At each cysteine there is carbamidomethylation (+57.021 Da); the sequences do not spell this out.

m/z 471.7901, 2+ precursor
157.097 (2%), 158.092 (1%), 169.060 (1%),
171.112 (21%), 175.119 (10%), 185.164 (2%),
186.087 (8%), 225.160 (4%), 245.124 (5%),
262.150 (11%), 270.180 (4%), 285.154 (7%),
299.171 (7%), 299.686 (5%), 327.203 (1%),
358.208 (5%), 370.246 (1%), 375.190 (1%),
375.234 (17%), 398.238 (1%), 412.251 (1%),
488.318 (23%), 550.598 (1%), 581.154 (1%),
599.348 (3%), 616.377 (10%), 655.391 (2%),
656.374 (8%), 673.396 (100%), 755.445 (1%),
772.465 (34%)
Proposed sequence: GLVGQIISR
Reliability: near certain
Elemental formula: C41H75N13O12
Mass error: -0.2 ppm
Backbone bonds with an ion: 7 of 8
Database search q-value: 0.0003
Residues whose order the peaks leave open: G1-L2
Assignments: 157.097 (int. VG), 158.092 (y1-NH3), 171.112 (b2), 175.119 (y1), 186.087 (int. GQ), 245.124 (y2-NH3), 262.150 (y2), 270.180 (b3), 285.154 (int. VGQ), 299.171 (int. GQI), 299.686 (y5-H2O++), 327.203 (b4), 358.208 (y3-NH3), 375.234 (y3), 398.238 (int. LVGQ), 412.251 (int. GQII), 488.318 (y4), 599.348 (y5-NH3), 616.377 (y5), 655.391 (y6-H2O), 656.374 (y6-NH3), 673.396 (y6), 755.445 (y7-NH3), 772.465 (y7)

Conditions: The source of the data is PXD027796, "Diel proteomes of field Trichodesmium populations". Sample conditions: organism: Trichodesmium; material: colonies of mixed morphology; setting: open ocean surface, subtropical Atlantic; extract: SDS protein extract, tryptic digest. Enzyme: trypsin. Spectra from Q Exactive HF.